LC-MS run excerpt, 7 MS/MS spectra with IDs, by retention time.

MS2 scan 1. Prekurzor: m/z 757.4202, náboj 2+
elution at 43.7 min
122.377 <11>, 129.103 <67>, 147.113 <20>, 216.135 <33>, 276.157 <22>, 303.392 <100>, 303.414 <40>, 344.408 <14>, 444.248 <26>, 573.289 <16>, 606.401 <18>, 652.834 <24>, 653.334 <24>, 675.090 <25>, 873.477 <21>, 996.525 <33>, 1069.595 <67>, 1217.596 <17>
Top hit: SKVEPVKATPAEEK with an M+1 precursor - very likely
PTMs: none | Elemental formula: C66H113N17O23 | Species: Drosophila melanogaster | Neutral mass: 1512.826 Da (M+1 peak)
What each peak is:
- y1-H2O, 129.103
- y1, 147.113
- b2, 216.135
- y2, 276.157
- b4, 444.248
- y5, 573.289
- y8, 873.477
- y10, 1069.595

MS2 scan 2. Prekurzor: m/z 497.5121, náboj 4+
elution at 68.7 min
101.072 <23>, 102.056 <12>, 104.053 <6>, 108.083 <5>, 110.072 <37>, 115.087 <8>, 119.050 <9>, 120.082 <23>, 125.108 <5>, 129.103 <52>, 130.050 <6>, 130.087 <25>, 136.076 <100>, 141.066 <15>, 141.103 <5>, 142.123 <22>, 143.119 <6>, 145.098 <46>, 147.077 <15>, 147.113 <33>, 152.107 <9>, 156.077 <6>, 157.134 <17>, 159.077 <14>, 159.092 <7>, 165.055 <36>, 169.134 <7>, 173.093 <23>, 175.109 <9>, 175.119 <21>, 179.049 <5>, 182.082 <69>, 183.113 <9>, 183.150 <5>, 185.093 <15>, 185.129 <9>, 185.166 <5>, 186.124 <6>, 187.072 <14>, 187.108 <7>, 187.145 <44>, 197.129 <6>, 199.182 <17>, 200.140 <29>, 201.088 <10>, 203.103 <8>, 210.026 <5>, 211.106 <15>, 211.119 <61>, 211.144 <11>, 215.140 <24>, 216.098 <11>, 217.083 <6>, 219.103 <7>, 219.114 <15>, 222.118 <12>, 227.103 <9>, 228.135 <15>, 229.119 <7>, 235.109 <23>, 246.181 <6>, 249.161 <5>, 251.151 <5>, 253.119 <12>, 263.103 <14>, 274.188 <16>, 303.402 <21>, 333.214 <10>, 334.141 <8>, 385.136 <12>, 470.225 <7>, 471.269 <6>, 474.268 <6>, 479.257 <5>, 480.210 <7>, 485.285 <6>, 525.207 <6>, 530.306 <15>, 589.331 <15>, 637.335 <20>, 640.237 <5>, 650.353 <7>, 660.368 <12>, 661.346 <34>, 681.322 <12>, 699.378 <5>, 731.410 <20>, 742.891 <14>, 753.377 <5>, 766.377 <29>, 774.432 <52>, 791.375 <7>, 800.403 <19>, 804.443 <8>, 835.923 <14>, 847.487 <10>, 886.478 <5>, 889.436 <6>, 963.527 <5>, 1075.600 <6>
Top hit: LTTADGQSHDLGKDTISVK with an M+1 precursor - near certain
PTMs: none | Elemental formula: C83H140N24O32 | Species: Drosophila melanogaster | Neutral mass: 1986.019 Da (M+1 peak)
What each peak is:
- immonium Q, 101.072
- immonium H, 110.072
- y1-H2O, 129.103
- y1-NH3, 130.087
- y1, 147.113
- a2, 187.145
- b2-H2O, 197.129
- b2, 215.140
- y2, 246.181
- y3, 333.214
- y12²⁺, 650.353
- y14²⁺, 742.891
- y15²⁺, 800.403
- y16²⁺, 835.923
- y8, 847.487
- y10, 1075.600

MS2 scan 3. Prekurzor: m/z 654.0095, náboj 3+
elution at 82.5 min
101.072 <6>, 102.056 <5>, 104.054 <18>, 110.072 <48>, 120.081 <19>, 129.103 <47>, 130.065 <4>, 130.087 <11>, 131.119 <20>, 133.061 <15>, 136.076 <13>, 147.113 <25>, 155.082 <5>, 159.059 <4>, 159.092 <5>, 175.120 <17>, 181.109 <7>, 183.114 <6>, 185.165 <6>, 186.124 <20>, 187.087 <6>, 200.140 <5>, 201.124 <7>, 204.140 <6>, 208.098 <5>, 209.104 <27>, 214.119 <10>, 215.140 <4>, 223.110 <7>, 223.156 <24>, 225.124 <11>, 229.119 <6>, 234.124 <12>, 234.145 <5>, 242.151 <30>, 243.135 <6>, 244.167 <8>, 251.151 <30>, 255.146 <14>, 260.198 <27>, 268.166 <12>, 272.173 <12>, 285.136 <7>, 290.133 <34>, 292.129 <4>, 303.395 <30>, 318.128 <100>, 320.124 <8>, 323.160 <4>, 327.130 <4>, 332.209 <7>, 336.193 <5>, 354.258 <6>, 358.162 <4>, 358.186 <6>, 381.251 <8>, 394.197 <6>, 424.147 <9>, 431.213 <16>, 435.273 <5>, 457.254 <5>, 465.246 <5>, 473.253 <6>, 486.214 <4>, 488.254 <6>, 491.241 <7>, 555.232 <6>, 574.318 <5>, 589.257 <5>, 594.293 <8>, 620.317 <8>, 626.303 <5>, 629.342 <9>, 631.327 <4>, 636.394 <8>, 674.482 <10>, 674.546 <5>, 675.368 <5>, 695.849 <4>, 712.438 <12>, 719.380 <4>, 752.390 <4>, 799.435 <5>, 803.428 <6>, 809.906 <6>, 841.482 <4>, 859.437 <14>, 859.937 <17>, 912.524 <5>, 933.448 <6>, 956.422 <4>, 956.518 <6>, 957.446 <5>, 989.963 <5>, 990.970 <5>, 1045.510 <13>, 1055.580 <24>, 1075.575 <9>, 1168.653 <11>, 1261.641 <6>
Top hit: IQVDLEDAGSKQTAQDLK with an M+1 precursor - near certain
PTMs: none | Elemental formula: C82H139N23O32 | Species: Drosophila melanogaster | Neutral mass: 1959.007 Da (M+1 peak)
What each peak is:
- immonium Q, 101.072
- immonium E, 102.056
- y1-H2O, 129.103
- y1-NH3, 130.087
- y1, 147.113
- b2-NH3, 225.124
- b2, 242.151
- y2, 260.198
- y8-H2O²⁺, 457.254
- y5, 574.318
- y12²⁺, 631.327
- y6, 675.368
- y13²⁺, 695.849
- y14²⁺, 752.390
- y7, 803.428
- y15²⁺, 809.906
- y16²⁺, 859.437
- y16²⁺ 13C, 859.937
- y10, 1075.575
- y12, 1261.641

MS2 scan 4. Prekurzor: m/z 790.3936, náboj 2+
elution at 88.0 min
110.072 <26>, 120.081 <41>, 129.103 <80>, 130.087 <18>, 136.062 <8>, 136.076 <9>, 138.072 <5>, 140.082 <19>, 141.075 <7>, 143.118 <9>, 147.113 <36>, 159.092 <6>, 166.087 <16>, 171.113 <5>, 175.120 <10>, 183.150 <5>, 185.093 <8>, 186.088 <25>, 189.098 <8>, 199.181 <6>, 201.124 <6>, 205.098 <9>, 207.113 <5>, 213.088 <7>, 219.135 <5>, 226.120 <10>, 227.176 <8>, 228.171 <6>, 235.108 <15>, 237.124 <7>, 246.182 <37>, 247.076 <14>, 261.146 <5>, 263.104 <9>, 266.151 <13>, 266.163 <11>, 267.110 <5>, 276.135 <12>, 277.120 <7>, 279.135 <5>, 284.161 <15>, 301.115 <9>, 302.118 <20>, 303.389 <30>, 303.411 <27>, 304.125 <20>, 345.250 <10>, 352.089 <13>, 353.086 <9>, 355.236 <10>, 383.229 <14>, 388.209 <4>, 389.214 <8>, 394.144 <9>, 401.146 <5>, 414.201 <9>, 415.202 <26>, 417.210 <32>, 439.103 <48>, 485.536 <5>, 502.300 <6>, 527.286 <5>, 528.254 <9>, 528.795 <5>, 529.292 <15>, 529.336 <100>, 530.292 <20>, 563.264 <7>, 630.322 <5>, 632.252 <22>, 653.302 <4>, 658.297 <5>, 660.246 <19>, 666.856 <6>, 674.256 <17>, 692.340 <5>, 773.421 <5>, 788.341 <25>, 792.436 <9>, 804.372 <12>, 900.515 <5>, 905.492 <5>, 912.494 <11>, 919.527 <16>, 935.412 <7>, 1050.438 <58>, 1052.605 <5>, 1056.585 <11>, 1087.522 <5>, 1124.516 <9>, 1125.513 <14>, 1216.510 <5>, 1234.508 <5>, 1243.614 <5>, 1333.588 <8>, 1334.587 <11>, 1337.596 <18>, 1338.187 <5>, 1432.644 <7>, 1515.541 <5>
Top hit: MDFEHKFDPSVVK with an M+1 precursor - near certain
PTMs: none | Elemental formula: C72H107N17O21S | Species: Drosophila melanogaster | Neutral mass: 1578.773 Da (M+1 peak)
What each peak is:
- immonium H, 110.072
- immonium F, 120.081
- y1-H2O, 129.103
- y1-NH3, 130.087
- y1, 147.113
- y2-H2O, 228.171
- y2, 246.182
- b2, 247.076
- int PSV-H2O, 266.151
- int PSV, 284.161
- y3, 345.250
- int PSVV, 383.229
- b3, 394.144
- int HKFD, 528.254
- y9²⁺, 528.795
- y9²⁺ 13C, 529.292
- y5, 529.336
- a5, 632.252
- b11-H2O²⁺, 658.297
- b5, 660.246
- y11²⁺, 666.856
- y7-H2O, 773.421
- b6, 788.341
- y8, 919.527
- b7, 935.412
- b8, 1050.438
- y9, 1056.585
- b10-H2O, 1216.510
- b11, 1333.588
- b11 13C, 1334.587

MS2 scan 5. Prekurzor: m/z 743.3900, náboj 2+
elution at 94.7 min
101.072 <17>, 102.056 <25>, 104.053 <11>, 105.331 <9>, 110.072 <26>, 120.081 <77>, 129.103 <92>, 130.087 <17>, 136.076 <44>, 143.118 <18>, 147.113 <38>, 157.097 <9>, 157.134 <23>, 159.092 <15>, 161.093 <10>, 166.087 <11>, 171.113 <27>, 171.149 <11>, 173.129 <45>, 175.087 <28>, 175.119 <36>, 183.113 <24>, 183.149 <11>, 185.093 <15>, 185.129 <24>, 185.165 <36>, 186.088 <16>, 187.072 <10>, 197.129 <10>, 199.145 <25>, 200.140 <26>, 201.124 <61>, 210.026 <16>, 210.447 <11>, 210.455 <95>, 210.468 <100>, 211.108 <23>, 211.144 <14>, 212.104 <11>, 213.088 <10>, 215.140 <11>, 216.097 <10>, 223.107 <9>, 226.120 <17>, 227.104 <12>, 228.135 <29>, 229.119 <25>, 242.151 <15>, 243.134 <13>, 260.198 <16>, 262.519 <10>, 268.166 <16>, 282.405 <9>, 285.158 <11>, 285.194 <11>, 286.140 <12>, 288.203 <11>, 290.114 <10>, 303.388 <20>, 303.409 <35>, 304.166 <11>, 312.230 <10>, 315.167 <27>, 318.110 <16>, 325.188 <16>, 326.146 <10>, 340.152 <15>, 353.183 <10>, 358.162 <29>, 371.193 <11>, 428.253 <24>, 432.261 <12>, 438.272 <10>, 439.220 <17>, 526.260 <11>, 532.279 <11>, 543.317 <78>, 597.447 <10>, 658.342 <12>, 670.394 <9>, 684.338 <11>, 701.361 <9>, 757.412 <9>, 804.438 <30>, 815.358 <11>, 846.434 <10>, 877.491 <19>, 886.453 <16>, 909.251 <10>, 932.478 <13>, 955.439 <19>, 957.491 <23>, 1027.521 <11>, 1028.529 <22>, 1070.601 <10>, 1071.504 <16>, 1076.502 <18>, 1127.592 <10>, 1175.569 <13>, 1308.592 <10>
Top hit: EVEVAAEVDPELGK with an M+1 precursor - very likely
PTMs: none | Elemental formula: C64H105N15O25 | Species: Drosophila melanogaster | Neutral mass: 1484.765 Da (M+1 peak)
What each peak is:
- a1, 102.056
- y1-H2O, 129.103
- y1-NH3, 130.087
- y1, 147.113
- a2, 201.124
- b2-H2O, 211.108
- b2, 229.119
- int VAA, 242.151
- b3-H2O, 340.152
- b3, 358.162
- int EVAA, 371.193
- y4-H2O, 428.253
- b4-H2O, 439.220
- y5, 543.317
- y6, 658.342
- y7, 757.412
- y8, 886.453
- y9, 957.491
- y10, 1028.529
- y11, 1127.592

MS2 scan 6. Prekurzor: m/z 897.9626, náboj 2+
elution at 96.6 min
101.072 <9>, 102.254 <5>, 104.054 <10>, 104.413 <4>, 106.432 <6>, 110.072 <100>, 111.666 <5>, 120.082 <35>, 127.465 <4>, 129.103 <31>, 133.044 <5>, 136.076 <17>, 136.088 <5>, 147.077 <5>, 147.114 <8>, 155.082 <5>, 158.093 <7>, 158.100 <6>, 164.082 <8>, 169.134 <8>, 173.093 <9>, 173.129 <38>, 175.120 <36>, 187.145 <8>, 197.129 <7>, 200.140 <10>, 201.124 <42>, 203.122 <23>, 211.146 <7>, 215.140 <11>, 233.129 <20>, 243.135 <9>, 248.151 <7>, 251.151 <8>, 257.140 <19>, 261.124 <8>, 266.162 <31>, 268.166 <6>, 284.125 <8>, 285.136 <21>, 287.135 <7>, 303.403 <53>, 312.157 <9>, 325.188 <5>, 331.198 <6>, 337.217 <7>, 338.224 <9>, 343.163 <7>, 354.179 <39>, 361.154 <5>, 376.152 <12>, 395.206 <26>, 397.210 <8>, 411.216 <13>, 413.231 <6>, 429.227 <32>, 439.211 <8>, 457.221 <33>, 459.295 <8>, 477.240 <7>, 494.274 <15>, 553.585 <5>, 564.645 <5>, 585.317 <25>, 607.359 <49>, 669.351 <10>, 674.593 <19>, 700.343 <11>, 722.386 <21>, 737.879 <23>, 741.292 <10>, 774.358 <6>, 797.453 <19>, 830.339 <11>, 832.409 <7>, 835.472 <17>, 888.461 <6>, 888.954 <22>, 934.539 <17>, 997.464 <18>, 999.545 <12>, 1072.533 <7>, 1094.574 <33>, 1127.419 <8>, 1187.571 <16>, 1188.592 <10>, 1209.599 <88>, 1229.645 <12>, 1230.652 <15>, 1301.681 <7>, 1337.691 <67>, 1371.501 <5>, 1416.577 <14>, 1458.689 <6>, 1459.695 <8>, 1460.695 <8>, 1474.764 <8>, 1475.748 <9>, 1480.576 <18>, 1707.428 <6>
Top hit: ATFHKDC[Carbamidomethyl]VIDLVGYR with an M+1 precursor - near certain
PTMs: carbamidomethylation on C7 | Elemental formula: C80H124N22O23S | Species: Drosophila melanogaster | Neutral mass: 1793.911 Da (M+1 peak)
What each peak is:
- immonium H, 110.072
- immonium F, 120.082
- immonium C(cam), 133.044
- immonium Y, 136.076
- b2-H2O, 155.082
- y1-NH3, 158.093
- b2, 173.093
- y1, 175.120
- int FH-CO, 257.140
- int HK, 266.162
- int FH, 285.136
- y3, 395.206
- int FHK, 413.231
- a4, 429.227
- b4-H2O, 439.211
- b4, 457.221
- y4, 494.274
- b5, 585.317
- y5, 607.359
- y11²⁺, 669.351
- b6, 700.343
- y6, 722.386
- y12²⁺, 737.879
- y7, 835.472
- y8, 934.539
- b9, 1072.533
- y9, 1094.574
- y10, 1209.599
- y11, 1337.691
- y12, 1474.764

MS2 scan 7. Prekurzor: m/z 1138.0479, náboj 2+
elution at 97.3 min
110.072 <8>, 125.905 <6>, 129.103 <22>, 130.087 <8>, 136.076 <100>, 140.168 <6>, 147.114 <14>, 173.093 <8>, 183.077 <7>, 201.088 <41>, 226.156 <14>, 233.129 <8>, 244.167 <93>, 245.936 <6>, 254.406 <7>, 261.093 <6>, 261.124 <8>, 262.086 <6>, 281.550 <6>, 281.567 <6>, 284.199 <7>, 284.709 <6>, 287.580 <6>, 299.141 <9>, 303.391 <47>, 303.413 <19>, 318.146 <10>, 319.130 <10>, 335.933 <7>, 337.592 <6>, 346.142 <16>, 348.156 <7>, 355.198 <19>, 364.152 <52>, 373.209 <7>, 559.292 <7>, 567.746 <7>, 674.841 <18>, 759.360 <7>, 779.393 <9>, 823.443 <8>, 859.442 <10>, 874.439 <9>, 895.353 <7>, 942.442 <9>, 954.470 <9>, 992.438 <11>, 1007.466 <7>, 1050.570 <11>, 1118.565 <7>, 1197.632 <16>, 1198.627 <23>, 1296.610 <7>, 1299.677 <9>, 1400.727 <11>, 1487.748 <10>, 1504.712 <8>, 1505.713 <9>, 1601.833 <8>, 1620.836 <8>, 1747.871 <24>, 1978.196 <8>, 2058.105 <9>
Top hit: EAYYPYSTTPN[Deamidated]KVEAWEPK with an M+1 precursor - very likely
PTMs: deamidation on N11 | Elemental formula: C106H148N22O34 | Species: Drosophila melanogaster | Neutral mass: 2274.081 Da (M+1 peak)
What each peak is:
- y1-H2O, 129.103
- y1-NH3, 130.087
- immonium Y, 136.076
- y1, 147.114
- a2, 173.093
- b2-H2O, 183.077
- b2, 201.088
- y2-H2O, 226.156
- int YP-CO, 233.129
- y2, 244.167
- int YP, 261.124
- b3-H2O, 346.142
- int PYS, 348.156
- y3-H2O, 355.198
- b3, 364.152
- y3, 373.209
- y4, 559.292
- y6, 759.360
- y15²⁺, 874.439
- b16-H2O²⁺, 942.442
- b17-NH3²⁺, 1007.466
- y10, 1198.627
- y11, 1299.677
- y12, 1400.727
- y13, 1487.748
- y15, 1747.871

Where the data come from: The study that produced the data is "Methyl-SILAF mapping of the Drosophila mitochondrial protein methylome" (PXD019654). The sample was prepared from Drosophila melanogaster. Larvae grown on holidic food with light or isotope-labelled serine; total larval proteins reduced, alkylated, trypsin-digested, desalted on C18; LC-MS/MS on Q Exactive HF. Enzyme: trypsin. Fragmentation method: HCD.